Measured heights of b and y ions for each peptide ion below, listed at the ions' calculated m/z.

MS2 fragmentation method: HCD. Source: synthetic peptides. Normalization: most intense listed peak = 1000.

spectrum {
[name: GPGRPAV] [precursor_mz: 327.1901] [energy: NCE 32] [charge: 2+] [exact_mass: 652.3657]
     Mass INTENSITY     label
-----------------------------
  596.352        50        y6
  536.294        50        b6
  499.299      1000        y5
  442.277        30        y4
  368.204        60        b4
  298.679       300      y6++
  286.176       100        y3
  268.651        10      b6++
  233.132        10      b5++
  189.123        10        y2
  155.081        60        b2
  118.086        40        y1
}

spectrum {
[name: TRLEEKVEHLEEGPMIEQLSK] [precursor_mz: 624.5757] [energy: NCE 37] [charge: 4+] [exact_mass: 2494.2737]
     Mass INTENSITY     label
-----------------------------
 1122.590        30        b9
 1002.529        40        y9
  985.531        70        b8
  945.507        70        y8
  889.941       120     b15++
  856.489        40        b7
  848.455       230        y7
  824.420       140     b14++
  775.894      1000     b13++
  757.420        80        b6
  747.383       130     b12++
  717.414       480        y6
  682.862       220     b11++
  629.325       160        b5
  618.341       330     b10++
  604.330       800        y5
  561.799       560      b9++
  549.949        60    b14+++
  517.599       160    b13+++
  501.768        30      y9++
  500.283       140        b4
  498.591        30    b12+++
  475.287       180        y4
  473.257        90      y8++
  455.577        60    b11+++
  428.748        30      b7++
  374.868        40     b9+++
  347.229       250        y3
  329.182        40     b8+++
  258.156        30        b2
  234.145       360        y2
  186.124        80      b3++
  147.113       220        y1
}

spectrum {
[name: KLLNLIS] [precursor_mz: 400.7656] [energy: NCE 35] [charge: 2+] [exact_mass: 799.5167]
     Mass INTENSITY     label
-----------------------------
  695.481        40        b6
  582.397      1000        b5
  469.313       400        b4
  355.270       210        b3
  242.186        80        b2
  235.160        20      b4++
  219.134       140        y2
  106.050       520        y1
}

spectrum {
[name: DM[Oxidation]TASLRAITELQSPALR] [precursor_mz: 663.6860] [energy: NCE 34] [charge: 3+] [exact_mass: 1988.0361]
     Mass INTENSITY     label
-----------------------------
 1318.667        40       b12
 1205.583       180       b11
 1076.541        40       b10
 1014.558       260        y9
  975.493        90        b9
  913.510       160        y8
  863.994      1000     y16++
  851.427        40     b16++
  813.470       580     y15++
  791.372        70        b7
  784.468       270        y7
  777.952       490     y14++
  734.436        60     y13++
  677.894        60     y12++
  671.383       710        y6
  543.325       740        y5
  538.774        30     b10++
  456.293       470        y4
  431.708        40      b8++
  364.117        80        b3
  359.240        50        y3
  288.203        30        y2
  263.070       420        b2
  228.650       110      y4++
  175.119       390        y1
}